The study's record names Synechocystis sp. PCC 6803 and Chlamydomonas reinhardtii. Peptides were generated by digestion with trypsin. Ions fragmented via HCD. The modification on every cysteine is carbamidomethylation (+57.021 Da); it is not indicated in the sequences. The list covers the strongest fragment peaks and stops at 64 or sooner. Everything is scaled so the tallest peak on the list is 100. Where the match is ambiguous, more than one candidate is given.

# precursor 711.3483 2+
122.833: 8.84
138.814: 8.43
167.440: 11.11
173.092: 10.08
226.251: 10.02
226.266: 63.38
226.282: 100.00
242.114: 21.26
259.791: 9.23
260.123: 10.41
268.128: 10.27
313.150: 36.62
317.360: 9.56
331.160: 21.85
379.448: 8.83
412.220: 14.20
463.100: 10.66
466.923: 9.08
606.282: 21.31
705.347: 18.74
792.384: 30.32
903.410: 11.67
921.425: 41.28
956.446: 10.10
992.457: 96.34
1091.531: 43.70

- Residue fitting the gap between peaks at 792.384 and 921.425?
  The peaks are 129.041 apart, matching glutamate (E) with residue mass 129.043.

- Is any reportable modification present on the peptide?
  Negative.

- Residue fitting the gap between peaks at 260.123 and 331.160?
  The peaks are 71.037 apart, matching alanine (A) with residue mass 71.037.

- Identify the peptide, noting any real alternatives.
    SATAVAESVSSDAAR (prob. 99%)

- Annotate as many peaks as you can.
  173.09 [internal-AT] | 242.11 [b3-H2O] | 260.12 [b3] | 313.15 [b4-H2O] | 331.16 [b4] | 412.22 [b5-H2O] | 606.28 [y6] | 705.35 [y7] | 792.38 [y8] | 903.41 [y9-H2O] | 921.43 [y9] | 992.46 [y10] | 1091.53 [y11]

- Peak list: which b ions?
  b3 and b4.

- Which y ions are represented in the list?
  y6, y7, y8, y9, y10 and y11.

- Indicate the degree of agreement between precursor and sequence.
  With a calculated m/z of 711.3470, the error comes to +1.9 ppm.

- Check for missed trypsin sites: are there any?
  None.